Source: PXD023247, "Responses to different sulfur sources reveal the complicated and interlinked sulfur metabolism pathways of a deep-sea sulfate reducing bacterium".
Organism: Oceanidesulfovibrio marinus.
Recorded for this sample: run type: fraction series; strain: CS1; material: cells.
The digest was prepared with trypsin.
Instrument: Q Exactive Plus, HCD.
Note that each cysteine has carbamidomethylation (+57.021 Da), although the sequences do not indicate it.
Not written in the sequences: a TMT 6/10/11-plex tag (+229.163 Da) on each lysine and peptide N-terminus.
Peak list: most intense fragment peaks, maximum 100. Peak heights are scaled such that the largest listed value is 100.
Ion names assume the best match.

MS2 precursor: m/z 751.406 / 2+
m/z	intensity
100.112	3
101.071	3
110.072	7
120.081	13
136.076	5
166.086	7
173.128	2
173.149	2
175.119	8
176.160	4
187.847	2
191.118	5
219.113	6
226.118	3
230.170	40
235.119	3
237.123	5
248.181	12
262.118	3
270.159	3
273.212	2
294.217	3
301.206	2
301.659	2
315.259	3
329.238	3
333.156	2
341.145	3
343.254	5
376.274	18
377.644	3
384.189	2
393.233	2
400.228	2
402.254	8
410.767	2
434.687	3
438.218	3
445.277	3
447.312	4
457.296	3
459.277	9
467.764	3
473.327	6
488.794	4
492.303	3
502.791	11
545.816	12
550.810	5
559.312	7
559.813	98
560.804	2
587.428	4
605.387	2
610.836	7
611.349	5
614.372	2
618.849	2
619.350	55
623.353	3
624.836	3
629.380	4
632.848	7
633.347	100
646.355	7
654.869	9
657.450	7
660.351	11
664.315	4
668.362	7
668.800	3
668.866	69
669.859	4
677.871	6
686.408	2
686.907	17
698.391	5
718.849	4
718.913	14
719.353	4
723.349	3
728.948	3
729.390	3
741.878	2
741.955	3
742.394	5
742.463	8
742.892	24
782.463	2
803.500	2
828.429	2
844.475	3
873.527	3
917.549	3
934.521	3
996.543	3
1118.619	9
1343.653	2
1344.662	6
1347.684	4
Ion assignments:
166.086	y1+
237.123	y2+
384.189	y3+
587.428	b1+
803.500	b3+
917.549	b4+
459.277	b4++
502.791	b5++
1118.619	b6+
559.813	b6++
633.347	b7++
668.866	b8++
219.113	y2-H2O+
550.810	b6-H2O++
624.836	b7-NH3++
660.351	b8-NH3++
742.394	parent-H2O++
742.892	parent-NH3++
262.118	NF internal
333.156	NFA internal
120.081	immonium F
230.170	cleaved tag
Peptide candidates:
- KSENSNFAF (almost certain, 99%)
Modifications: only the fixed ones | Chemical formula: C62[13C]8H106N14[15N]2O20 | Backbone bonds with an ion: 7 of 8 | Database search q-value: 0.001 | Order not shown by the fragments: S2-E3